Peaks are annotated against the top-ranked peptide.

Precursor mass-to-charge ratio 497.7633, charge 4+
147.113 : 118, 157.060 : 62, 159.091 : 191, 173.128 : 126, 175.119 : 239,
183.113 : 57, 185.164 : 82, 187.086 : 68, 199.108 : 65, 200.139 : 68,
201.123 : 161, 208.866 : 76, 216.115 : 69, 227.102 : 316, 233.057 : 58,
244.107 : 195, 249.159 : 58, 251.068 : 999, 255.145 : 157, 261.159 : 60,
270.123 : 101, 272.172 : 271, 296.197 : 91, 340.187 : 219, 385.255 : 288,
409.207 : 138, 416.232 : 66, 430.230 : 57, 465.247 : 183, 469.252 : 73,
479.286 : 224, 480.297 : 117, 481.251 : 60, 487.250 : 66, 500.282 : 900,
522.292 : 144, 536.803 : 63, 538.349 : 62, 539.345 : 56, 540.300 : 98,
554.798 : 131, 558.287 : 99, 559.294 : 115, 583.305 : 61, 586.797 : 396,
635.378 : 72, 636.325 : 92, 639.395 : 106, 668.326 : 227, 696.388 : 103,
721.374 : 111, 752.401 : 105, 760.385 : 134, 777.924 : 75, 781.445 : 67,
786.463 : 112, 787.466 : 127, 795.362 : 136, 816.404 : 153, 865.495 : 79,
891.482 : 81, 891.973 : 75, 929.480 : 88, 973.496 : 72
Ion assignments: 147.113 -> y1; 559.294 -> y4; 816.404 -> y6; 929.480 -> y7; 465.247 -> y7^2+; 558.287 -> y8^2+; 586.797 -> y9^2+; 668.326 -> y10^2+; 201.123 -> b2; 540.300 -> b5; 752.401 -> y6-CH4SO; 554.798 -> y9-CH4SO^2+; 636.325 -> y10-CH4SO^2+; 183.113 -> b2-H2O; 296.197 -> b3-H2O; 522.292 -> b5-H2O; 635.378 -> b6-H2O; 173.128 -> a2; 340.187 -> IPE internal; 159.091 -> W immonium
Proposed sequence: ISIPELYGWIEQHM(ox)KK
Posterior probability: 0.99
Modifications: oxidation on M14 | Mass error: +0.2 ppm | Explained intensity: 31% | Cleavages seen: 9 of 15 | Order not shown by the fragments: I1-S2, I3-E5, E11-Q12, H13-K15

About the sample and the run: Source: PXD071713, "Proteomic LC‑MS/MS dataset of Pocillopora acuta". The sample comes from Pocillopora acuta. Recorded for this sample: material: whole larvae (pool of 10); time: stage 4 settler. The digesting enzyme was trypsin. The instrument in this experiment was Q Exactive HF; ions were fragmented by HCD.